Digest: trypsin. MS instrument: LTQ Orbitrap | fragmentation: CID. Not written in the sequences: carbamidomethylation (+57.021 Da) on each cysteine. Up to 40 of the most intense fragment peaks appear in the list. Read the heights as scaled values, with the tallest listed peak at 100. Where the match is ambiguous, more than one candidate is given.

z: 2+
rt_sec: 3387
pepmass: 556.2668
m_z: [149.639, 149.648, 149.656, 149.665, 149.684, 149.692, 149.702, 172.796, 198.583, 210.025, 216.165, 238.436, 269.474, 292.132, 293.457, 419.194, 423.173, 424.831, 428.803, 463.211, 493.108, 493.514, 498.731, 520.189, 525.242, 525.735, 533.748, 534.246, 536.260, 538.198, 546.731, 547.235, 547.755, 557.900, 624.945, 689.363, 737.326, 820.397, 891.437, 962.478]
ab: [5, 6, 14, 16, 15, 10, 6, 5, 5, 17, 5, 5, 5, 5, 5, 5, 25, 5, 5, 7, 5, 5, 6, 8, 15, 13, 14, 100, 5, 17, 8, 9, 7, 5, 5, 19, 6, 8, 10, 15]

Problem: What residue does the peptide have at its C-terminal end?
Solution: M (methionine).

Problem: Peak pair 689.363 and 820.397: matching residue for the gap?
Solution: The residue matching the gap of 131.034 is methionine (M), residue mass 131.040.

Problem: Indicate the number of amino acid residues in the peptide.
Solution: The peptide has 10 residues.

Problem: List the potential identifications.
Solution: FNISNIMAAM [99%]

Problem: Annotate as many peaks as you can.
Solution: 292.132 [y(3)+], 423.173 [y(4)+], 536.260 [y(5)+], 547.755 [precursor-NH3++], 689.363 [b(6)+], 737.326 [y(7)+], 820.397 [b(7)+], 891.437 [b(8)+], 962.478 [b(9)+]

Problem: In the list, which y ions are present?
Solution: y3, y4, y5 and y7.

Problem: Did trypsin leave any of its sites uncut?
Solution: No.

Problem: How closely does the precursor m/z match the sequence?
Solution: Calculated m/z: 556.2674; error: -1.0 ppm.